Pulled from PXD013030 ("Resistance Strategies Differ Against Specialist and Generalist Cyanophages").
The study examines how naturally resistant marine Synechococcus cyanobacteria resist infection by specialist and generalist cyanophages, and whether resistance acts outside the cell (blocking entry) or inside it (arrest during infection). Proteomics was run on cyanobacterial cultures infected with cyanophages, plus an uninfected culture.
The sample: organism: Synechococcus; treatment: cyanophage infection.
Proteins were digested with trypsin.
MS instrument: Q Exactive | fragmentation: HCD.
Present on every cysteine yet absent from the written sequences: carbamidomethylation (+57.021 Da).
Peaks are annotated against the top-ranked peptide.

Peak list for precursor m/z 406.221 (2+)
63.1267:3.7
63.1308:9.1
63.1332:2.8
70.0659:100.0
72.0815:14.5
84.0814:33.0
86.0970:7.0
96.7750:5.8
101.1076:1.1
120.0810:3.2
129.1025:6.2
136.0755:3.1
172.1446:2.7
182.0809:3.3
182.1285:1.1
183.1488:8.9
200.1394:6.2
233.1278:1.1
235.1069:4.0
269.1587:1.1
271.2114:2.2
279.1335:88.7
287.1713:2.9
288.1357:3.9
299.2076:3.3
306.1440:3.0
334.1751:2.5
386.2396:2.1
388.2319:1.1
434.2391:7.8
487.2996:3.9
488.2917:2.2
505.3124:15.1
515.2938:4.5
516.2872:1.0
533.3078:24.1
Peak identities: {"y1": 182.0809, "y2": 279.1335, "b2": 200.1394, "b3": 287.1713, "b4": 434.2391, "b5": 533.3078, "b2-H2O": 182.1285, "b3-H2O": 269.1587, "b5-H2O": 515.2938, "a1": 101.1076, "a2": 172.1446, "a5": 505.3124, "internal SF": 235.1069, "internal ASF-H2O": 288.1357, "internal ASF": 306.1440, "internal SFV": 334.1751, "imm(P)": 70.0659, "imm(V)": 72.0815, "imm(K-NH3)": 84.0814, "imm(F)": 120.0810, "imm(Y)": 136.0755}
Plausible peptides: {"KASFVPY": "probable"}
Calculated mass: 810.4276 Da; Matched intensity: 84%; Order taken from the database: K1-A2